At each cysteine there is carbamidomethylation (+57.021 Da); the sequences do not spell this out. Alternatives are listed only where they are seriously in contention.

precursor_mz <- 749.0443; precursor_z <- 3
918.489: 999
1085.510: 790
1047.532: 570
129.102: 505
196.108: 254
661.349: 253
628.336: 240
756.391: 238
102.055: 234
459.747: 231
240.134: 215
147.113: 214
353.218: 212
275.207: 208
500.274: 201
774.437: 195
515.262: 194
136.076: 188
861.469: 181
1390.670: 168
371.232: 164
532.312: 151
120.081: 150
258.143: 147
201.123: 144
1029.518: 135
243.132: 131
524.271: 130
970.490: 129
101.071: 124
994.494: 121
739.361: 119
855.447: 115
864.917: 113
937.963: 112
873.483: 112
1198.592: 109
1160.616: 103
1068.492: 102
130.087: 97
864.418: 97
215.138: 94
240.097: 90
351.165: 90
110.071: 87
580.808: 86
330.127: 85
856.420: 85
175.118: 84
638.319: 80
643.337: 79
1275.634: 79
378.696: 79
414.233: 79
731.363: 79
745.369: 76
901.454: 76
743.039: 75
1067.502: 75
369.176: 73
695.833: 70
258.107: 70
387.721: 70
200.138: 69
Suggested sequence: [+27.9949]-TKLEQQVDDLEGSLEQEKK
Estimated confidence: 0.85
Modified residues: formylation on the N-terminus
Molecular formula: C94H157N25O38
Calculated monoisotopic mass: 2244.1121 Da
Measured neutral mass: 2244.111 Da
Order not shown by the fragments: T1-K2, Q16-E17
Peaks accounted for: {"101.071": "Imm-Q", "102.055": "a1", "129.102": "y1-H2O", "130.087": "y1-NH3", "147.113": "y1", "201.123": "internal-SL", "215.138": "internal-LE-CO", "240.097": "internal-EQ-H2O", "240.134": "b2-H2O", "243.132": "internal-LE", "258.107": "internal-EQ", "258.143": "b2", "275.207": "y2", "330.127": "internal-VDD", "353.218": "b3-H2O", "371.232": "b3", "378.696": "b6^2", "387.721": "y6^2", "459.747": "y8^2", "500.274": "b4", "515.262": "y9-H2O^2", "524.271": "y9^2", "532.312": "y4", "580.808": "y10^2", "628.336": "b5", "638.319": "y11^2", "643.337": "y5-H2O", "661.349": "y5", "695.833": "y12^2", "739.361": "b6-NH3", "743.039": "precursor-H2O^3", "745.369": "y13^2", "756.391": "b6", "774.437": "y6", "855.447": "b7", "861.469": "y7", "864.418": "y15-H2O^2", "864.917": "y15-NH3^2", "901.454": "y8-NH3", "918.489": "y8", "937.963": "y16^2", "970.490": "b8", "994.494": "y17^2", "1029.518": "y9-H2O", "1047.532": "y9", "1067.502": "b9-H2O", "1068.492": "b9-NH3", "1085.510": "b9", "1160.616": "y10", "1198.592": "b10", "1275.634": "y11", "1390.670": "y12"}

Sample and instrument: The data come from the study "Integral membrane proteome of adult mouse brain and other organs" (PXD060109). This one is from Mus musculus. Recorded for this sample: genotype: wild type; material: skeletal muscle; extract: integral membrane fraction (carbonate-extracted); time: adult. Proteolysis was carried out with trypsin.